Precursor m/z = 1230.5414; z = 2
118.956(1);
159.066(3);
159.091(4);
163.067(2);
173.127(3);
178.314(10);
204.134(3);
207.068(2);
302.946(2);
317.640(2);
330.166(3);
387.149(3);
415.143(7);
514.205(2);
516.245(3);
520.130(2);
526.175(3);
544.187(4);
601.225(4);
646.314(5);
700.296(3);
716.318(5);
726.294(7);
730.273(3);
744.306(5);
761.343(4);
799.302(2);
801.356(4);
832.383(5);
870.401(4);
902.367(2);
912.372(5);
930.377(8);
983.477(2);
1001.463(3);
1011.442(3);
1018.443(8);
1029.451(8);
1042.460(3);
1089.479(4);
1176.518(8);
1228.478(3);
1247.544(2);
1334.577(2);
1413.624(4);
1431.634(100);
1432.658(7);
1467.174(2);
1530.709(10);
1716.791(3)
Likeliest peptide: SIEWC[Nethylmaleimide]WVPSASAGEADQQGEGK
Confidence: 0.99
Elemental formula: C106H154N28O38S
Calculated mass: 2459.0700 Da
Precursor mass error: -0.7 ppm
Explained intensity: 79%
Bond coverage: 14 of 21
Annotated peaks:
118.956(1) none;
159.066(3) none;
159.091(4) imm W;
163.067(2) none;
173.127(3) a2;
178.314(10) none;
204.134(3) y2;
207.068(2) none;
302.946(2) none;
317.640(2) none;
330.166(3) b3;
387.149(3) internal WC[Nethylmaleimide]-CO;
415.143(7) internal WC[Nethylmaleimide];
514.205(2) none;
516.245(3) b4;
520.130(2) none;
526.175(3) internal EWC[Nethylmaleimide]-H2O;
544.187(4) internal EWC[Nethylmaleimide];
601.225(4) internal WC[Nethylmaleimide]W;
646.314(5) y6;
700.296(3) internal WC[Nethylmaleimide]WV;
716.318(5) y15++;
726.294(7) b5-H2O;
730.273(3) none;
744.306(5) b5;
761.343(4) y7;
799.302(2) none;
801.356(4) none;
832.383(5) y8;
870.401(4) none;
902.367(2) none;
912.372(5) b6-H2O;
930.377(8) b6;
983.477(2) none;
1001.463(3) none;
1011.442(3) b7-H2O;
1018.443(8) y10;
1029.451(8) b7;
1042.460(3) none;
1089.479(4) y11;
1176.518(8) y12;
1228.478(3) none;
1247.544(2) y13;
1334.577(2) y14;
1413.624(4) y15-H2O;
1431.634(100) y15;
1432.658(7) none;
1467.174(2) none;
1530.709(10) y16;
1716.791(3) y17

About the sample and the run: Organisms in this study: Yarrowia lipolytica and Rhodotorula toruloides. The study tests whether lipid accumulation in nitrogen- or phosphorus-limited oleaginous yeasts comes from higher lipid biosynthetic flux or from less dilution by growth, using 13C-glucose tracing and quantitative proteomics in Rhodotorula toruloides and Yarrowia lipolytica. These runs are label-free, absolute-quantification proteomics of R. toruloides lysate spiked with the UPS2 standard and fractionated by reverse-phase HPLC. Sample conditions: strain: IFO0880; material: cells; method: label-free data-dependent acquisition, Orbitrap Fusion Lumos. Digestion enzyme: trypsin. Acquired with HCD fragmentation.